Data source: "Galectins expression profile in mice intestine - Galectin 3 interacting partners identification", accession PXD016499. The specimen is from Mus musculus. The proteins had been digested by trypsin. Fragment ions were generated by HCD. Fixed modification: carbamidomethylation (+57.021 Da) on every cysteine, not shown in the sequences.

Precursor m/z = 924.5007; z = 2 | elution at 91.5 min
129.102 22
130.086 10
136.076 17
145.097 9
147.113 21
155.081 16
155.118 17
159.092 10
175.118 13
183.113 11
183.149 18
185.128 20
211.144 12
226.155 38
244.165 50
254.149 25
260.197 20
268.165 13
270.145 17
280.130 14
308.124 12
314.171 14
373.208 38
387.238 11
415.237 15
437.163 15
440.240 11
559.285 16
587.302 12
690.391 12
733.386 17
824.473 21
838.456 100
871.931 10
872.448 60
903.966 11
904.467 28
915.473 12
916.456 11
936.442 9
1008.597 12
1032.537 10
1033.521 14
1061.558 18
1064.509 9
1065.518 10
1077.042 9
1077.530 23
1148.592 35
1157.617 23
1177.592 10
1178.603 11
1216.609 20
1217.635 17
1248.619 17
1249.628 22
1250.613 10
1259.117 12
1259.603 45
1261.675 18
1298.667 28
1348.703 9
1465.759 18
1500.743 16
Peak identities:
y1	147.113
y2	260.197
y9	1061.558
y10	1148.592
y11	1261.675
y13	1465.759
y13^2	733.386
y15^2	838.456
b3	270.145
y1-H2O	129.102
y1-NH3	130.086
b2-H2O	155.081
a2	145.097
int. PLG	268.165
Sequences that fit:
1. TAPLGFISHSFSLTELK: secure, 99%
Formula: C86H134N20O25
Calculated mass: 1846.9829 Da
Error: +2.1 ppm
Bond coverage: 8 of 16
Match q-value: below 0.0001
Source protein: RIKEN cDNA 2700097O09 gene (2700097O09Rik, Q6PGK3)
Protein positions: 116-132